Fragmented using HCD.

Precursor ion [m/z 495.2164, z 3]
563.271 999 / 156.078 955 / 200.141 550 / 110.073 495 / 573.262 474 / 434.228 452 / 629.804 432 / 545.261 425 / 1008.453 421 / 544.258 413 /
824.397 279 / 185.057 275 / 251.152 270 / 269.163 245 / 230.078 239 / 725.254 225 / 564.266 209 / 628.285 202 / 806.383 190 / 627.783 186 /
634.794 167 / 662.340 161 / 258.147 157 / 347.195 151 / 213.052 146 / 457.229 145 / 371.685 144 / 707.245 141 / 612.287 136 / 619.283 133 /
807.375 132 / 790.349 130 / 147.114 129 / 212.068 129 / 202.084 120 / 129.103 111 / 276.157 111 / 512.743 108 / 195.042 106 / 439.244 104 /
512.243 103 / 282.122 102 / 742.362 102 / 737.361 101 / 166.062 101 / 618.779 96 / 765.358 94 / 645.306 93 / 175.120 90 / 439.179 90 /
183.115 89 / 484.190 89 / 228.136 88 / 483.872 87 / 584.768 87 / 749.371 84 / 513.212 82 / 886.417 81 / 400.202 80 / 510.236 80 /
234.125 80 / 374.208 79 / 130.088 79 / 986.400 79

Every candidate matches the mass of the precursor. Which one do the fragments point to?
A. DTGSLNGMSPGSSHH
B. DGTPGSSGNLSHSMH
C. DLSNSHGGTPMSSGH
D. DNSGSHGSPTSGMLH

D
The matched b and y ions number 1 for A, 1 for B, 1 for C and 12 for D.

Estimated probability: 99%
What each peak is:
110.073 → Imm-H
156.078 → y1
202.084 → a2
212.068 → b2-H2O
213.052 → b2-NH3
230.078 → b2
251.152 → y2-H2O
269.163 → y2
282.122 → internal GSH
371.685 → y7(2+)
400.202 → y3
457.229 → y4
512.243 → y10(2+)
512.743 → y10(2+) iso1
544.258 → y5
618.779 → y13-H2O(2+)
619.283 → y13-H2O(2+) iso1
627.783 → y13(2+)
628.285 → y13(2+) iso1
645.306 → y6
725.254 → b8-NH3
742.362 → y7
886.417 → y9